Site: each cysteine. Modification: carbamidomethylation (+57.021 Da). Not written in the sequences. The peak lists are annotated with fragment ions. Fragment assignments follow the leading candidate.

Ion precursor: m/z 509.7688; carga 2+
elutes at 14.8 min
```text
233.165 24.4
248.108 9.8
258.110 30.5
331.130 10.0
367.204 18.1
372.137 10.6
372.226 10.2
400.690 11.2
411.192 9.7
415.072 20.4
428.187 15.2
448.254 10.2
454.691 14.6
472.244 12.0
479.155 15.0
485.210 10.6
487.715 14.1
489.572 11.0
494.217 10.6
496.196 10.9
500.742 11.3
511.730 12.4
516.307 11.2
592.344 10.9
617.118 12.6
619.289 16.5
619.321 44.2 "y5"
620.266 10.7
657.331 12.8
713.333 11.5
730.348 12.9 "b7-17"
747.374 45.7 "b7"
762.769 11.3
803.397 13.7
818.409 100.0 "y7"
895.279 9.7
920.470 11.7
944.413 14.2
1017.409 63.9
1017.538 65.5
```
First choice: SLAQEFAPR
Conf.: good
Modifications: none
Formula: C45H71N13O14
Calculated mass: 1017.5243 Da
Bond coverage: 3 of 8
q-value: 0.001
Taxon: Akkermansia muciniphila

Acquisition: Sample organism: Akkermansia muciniphila ATCC BAA-835. The sample: strain: ATCC BAA-835; treatment: monoculture; medium: BHI base medium; material: cell pellet; time: 24 h. Proteins were proteolysed with trypsin. Which instrument? timsTOF Pro.